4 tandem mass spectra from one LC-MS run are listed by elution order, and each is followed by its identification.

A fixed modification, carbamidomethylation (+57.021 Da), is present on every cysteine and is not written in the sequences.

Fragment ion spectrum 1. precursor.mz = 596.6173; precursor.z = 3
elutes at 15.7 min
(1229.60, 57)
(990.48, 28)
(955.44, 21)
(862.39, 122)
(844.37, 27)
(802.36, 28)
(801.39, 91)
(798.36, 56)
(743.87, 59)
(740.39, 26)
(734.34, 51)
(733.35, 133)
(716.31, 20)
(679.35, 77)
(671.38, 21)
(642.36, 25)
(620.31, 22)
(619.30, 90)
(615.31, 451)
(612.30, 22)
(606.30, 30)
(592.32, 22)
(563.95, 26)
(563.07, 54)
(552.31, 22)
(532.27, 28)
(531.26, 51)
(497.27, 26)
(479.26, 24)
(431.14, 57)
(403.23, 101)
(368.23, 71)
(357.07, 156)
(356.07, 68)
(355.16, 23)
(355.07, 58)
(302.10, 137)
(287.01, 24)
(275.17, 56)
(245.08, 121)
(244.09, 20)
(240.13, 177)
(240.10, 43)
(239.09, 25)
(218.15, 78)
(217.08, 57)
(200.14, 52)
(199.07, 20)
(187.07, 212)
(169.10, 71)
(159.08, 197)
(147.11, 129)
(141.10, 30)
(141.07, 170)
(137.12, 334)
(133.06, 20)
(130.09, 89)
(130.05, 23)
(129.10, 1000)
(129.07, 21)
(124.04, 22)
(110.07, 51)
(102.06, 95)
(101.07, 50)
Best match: GEDEKPAAKENSEGAGAK (prob. 99%)
Mass error: -1.8 ppm
Intensity explained: 76%
Fragment assignments:
101.07  internal-GA-CO
102.06  immonium E
129.07  internal-GA
129.10  y1-H2O
130.09  y1-NH3
141.10  internal-PA-CO
147.11  y1
159.08  a2
169.10  internal-PA
187.07  b2
199.07  internal-SE-H2O
200.14  y2-H2O
217.08  internal-SE
218.15  y2
240.13  internal-PAA
244.09  internal-EN
245.08  internal-ED
275.17  y3
302.10  b3
355.16  b7-H2O²⁺
368.23  internal-KPAA
403.23  y5
431.14  b4
497.27  internal-PAAKE
531.26  y11²⁺
532.27  y6
606.30  y13-H2O²⁺
615.31  y13²⁺
619.30  y7
679.35  y14²⁺
716.31  y8-NH3
733.35  y8
743.87  y15²⁺
798.36  b8
801.39  y16²⁺
844.37  y9-H2O
862.39  y9
990.48  y10
1229.60  y13

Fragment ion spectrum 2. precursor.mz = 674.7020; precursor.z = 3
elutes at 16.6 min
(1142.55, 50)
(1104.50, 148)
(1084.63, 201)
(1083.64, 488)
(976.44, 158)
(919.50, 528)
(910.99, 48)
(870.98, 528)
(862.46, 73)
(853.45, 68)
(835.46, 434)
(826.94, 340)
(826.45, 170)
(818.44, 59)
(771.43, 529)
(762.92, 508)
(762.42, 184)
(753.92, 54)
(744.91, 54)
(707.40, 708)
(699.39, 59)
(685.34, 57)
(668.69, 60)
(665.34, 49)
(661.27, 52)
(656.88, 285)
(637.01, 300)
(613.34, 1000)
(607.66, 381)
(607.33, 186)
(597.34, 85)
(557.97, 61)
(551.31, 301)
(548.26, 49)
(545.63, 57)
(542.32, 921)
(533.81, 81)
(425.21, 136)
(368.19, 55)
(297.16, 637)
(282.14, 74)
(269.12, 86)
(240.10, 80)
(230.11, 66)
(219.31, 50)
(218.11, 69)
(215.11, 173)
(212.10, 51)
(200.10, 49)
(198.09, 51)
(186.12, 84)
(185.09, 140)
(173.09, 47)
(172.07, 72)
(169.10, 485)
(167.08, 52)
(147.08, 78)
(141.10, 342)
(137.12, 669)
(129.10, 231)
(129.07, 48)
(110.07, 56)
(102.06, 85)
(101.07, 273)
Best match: [Acetyl]-AAPAQQTTQPGGGKRKGKAQ (prob. 90%)
Mass error: +3.7 ppm
Intensity explained: 72%
Fragment assignments:
101.07  immonium Q
129.07  y1-H2O
141.10  internal-AP-CO
147.08  y1
167.08  b2-H2O
169.10  internal-AP
172.07  internal-GGG
185.09  b2
186.12  internal-GK
200.10  y2-H2O
212.10  internal-PGG
218.11  y2
230.11  internal-QT
269.12  internal-PGGG
282.14  b3
297.16  internal-PAQ
368.19  internal-APAQ
425.21  internal-PAQQ
533.81  y11-NH3²⁺
542.32  y11²⁺
613.34  y18³⁺
637.01  y19³⁺
656.88  y13²⁺
668.69  parent-H2O³⁺
707.40  y14²⁺
762.92  y15-NH3²⁺
771.43  y15²⁺
826.45  y16-H2O²⁺
826.94  y16-NH3²⁺
835.46  y16²⁺
862.46  y17-NH3²⁺
870.98  y17²⁺
910.99  y18-NH3²⁺
919.50  y18²⁺
1083.64  y11

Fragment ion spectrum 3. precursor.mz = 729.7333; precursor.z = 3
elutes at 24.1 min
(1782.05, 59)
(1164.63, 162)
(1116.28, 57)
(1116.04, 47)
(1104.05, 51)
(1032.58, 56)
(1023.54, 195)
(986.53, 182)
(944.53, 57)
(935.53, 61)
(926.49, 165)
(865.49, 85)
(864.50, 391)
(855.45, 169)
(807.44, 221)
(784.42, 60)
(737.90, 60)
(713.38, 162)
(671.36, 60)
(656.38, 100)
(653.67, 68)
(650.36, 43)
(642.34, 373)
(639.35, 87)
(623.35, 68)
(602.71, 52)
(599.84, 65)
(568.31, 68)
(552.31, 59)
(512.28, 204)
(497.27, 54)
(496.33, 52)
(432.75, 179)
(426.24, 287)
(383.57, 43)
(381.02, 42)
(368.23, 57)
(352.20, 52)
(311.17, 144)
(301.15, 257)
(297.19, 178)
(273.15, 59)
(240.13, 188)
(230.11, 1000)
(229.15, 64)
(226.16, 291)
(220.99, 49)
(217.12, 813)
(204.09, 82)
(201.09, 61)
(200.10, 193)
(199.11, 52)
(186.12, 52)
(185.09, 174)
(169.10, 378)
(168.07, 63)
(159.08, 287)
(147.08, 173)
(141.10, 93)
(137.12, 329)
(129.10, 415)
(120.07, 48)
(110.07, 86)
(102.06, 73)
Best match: TGAAPAKAKPAEAPAAAAPKAEPT (prob. 99%)
Mass error: +3.9 ppm
Intensity explained: 61%
Fragment assignments:
102.06  y1-H2O
120.07  y1
141.10  internal-AP-CO
159.08  b2
169.10  internal-AP
199.11  y2-H2O
200.10  internal-GAA
201.09  internal-AE
217.12  y2
226.16  internal-KP
230.11  b3
240.13  internal-AAP
273.15  y5²⁺
297.19  internal-PAK
301.15  b4
311.17  internal-AAPA
368.23  internal-APAK
426.24  internal-KPAE
512.28  y11²⁺
642.34  y6
650.36  b8-H2O
713.38  y7
737.90  b17²⁺
784.42  y8
855.45  y9
926.49  y10
1023.54  y11
1164.63  b13

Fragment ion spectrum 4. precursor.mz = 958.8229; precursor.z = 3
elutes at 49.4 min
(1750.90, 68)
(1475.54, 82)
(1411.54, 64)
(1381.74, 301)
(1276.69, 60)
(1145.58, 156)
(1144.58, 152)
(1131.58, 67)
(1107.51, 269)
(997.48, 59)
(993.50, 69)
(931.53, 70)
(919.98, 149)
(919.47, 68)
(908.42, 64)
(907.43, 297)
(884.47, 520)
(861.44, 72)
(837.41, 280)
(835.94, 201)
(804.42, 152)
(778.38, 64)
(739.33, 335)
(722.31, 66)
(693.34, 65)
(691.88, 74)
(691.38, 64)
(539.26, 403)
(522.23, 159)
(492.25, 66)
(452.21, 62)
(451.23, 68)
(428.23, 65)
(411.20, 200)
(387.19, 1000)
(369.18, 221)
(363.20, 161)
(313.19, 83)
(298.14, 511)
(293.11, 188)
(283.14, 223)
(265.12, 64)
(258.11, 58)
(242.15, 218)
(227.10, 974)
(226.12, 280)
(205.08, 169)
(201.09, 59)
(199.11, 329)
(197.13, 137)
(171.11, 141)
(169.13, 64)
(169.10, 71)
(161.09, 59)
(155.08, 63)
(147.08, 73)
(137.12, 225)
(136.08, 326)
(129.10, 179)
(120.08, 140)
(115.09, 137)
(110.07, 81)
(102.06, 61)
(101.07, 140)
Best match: AEPGQQQPAAEPPPAEGLLRPAGPGAPEAA (prob. 90%)
Mass error: +5.6 ppm
Intensity explained: 51%
Fragment assignments:
101.07  immonium Q
102.06  immonium E
161.09  y2
201.09  b2
226.12  internal-PAG
258.11  internal-AEG
283.14  internal-PGQ
298.14  b3
363.20  internal-PPPA
369.18  y4-H2O
387.19  y4
411.20  internal-PGQQ
451.23  internal-PAGPGA
452.21  internal-PPAEG
492.25  internal-PPPAE
539.26  internal-PGQQQ
722.31  b7-NH3
739.33  b7
835.94  y18²⁺
837.41  y10
884.47  y19²⁺
907.43  b9
993.50  y11
1107.51  b11
1276.69  y14
1750.90  y19-NH3

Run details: The biological material was derived from Homo sapiens. Recorded for this sample: strain: MCF-7; material: cell lysate; method: SILAC, Q Exactive; silac pair: MCF-7 vs MCF-7 control. Fragmentation was done with HCD.